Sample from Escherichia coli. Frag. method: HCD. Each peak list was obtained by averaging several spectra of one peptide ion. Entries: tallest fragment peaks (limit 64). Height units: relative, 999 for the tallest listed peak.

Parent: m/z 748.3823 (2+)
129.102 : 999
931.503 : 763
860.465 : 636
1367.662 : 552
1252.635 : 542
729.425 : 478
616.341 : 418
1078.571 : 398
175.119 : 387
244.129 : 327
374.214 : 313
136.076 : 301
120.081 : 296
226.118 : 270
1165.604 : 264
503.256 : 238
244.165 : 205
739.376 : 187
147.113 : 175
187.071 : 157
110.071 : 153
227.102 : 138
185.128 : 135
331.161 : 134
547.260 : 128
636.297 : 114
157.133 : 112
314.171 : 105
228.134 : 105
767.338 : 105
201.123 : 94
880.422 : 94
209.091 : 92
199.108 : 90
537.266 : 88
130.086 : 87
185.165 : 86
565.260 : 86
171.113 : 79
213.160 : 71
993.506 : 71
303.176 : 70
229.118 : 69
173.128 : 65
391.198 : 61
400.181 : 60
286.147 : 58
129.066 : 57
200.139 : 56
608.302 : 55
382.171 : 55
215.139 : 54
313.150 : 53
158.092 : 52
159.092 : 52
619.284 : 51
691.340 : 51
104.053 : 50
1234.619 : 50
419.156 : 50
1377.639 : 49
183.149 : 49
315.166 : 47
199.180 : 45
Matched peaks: 175.119 = y1; 303.176 = y2; 374.214 = y3; 503.256 = y4; 616.341 = y5; 729.425 = y6; 860.465 = y7; 931.503 = y8; 1078.571 = y9; 1165.604 = y10; 1252.635 = y11; 1367.662 = y12; 244.129 = b2; 331.161 = b3; 565.260 = b5; 636.297 = b6; 767.338 = b7; 880.422 = b8; 993.506 = b9; 158.092 = y1-NH3; 286.147 = y2-NH3; 1234.619 = y11-H2O; 226.118 = b2-H2O; 227.102 = b2-NH3; 313.150 = b3-H2O; 400.181 = b4-H2O; 537.266 = a5; 608.302 = a6; 739.376 = p-H2O 2+; 314.171 = internal-LEA; 104.053 = immonium M; 120.081 = immonium F
Rank 1: KDSSFAMLLEAQR (confidence 99%)
Mods: none | Matched intensity: 66% | Bonds covered: 12 of 12